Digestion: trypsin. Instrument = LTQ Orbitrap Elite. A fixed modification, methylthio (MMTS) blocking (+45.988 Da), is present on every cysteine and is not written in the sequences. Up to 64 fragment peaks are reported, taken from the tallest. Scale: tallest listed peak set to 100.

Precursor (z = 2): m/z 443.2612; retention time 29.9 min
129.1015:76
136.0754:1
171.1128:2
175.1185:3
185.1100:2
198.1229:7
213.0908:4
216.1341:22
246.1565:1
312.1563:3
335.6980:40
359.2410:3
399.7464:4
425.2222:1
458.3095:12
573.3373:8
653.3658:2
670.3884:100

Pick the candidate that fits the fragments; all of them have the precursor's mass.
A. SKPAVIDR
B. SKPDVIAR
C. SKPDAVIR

Answer: B (SKPDVIAR). Totals of matched b and y ions: 6 for A, 9 for B and 7 for C.

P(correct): 99%
Peak identities:
175.1185  y1
198.1229  b2-H2O
216.1341  b2
246.1565  y2
312.1563  int(PDV)
335.6980  y6 2+
359.2410  y3
399.7464  y7 2+
458.3095  y4
573.3373  y5
653.3658  y6-NH3
670.3884  y6